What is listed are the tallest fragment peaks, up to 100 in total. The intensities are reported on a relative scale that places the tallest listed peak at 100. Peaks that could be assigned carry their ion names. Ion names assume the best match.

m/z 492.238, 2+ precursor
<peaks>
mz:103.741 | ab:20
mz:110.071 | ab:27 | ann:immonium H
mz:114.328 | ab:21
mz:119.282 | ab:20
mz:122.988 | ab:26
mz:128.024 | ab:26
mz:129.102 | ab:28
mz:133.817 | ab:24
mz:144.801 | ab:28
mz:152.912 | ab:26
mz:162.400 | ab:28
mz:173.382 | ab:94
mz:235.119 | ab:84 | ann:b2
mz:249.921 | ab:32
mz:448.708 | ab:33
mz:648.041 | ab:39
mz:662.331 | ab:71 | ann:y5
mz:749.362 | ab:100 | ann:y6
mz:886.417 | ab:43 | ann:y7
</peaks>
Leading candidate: PHSPNEFR, 0.80
Observed mass: 982.461 Da

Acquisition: The sample was sourced from Ferrimicrobium acidiphilum DSM 19497. Recorded for this sample: strain: DSM 19497; material: cells. Digestion was done with trypsin. Run on Orbitrap Fusion, fragmented with HCD.